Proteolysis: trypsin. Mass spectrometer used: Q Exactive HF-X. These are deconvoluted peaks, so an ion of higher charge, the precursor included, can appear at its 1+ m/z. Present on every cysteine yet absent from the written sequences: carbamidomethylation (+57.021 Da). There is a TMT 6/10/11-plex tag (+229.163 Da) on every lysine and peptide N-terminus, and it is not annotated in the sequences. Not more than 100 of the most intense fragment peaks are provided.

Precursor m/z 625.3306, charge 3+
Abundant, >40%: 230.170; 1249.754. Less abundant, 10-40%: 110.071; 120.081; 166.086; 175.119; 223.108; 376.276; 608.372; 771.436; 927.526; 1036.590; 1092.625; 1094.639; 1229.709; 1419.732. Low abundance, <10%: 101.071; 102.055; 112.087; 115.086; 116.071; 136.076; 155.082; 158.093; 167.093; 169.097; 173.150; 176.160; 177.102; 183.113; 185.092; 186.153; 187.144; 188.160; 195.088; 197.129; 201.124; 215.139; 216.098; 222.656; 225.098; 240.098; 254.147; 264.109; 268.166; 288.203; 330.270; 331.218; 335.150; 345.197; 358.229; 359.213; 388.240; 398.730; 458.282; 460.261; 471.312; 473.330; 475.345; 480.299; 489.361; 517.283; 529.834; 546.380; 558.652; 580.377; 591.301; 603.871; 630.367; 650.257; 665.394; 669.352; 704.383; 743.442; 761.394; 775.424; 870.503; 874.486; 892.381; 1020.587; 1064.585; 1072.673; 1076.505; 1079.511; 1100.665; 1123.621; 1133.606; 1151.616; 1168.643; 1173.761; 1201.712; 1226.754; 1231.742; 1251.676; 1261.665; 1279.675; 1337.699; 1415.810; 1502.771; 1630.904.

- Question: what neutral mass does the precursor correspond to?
  Applying (m/z − 1.00728) × 3 yields 1872.970 Da.

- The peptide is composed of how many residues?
  It contains 15 residues.

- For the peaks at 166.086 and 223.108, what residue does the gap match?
  The spacing of 57.022 matches glycine (G), whose residue mass is 57.021.

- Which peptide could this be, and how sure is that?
    QLHYVGHSQGTTIGF - 99%

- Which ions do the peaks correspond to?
  101.071 = Q immonium; 110.071 = H immonium; 120.081 = F immonium; 136.076 = Y immonium; 166.086 = y1; 223.108 = y2; 230.170 = tag ion; 358.229 = b1; 471.312 = b2; 580.377 = a3; 608.372 = b3; 743.442 = a4; 761.394 = b12-NH3++; 771.436 = b4; 870.503 = b5; 927.526 = b6; 1036.590 = a7; 1064.585 = b7; 1123.621 = a8; 1133.606 = b8-H2O; 1151.616 = b8; 1251.676 = a9; 1261.665 = b9-H2O; 1279.675 = b9; 1419.732 = b11-H2O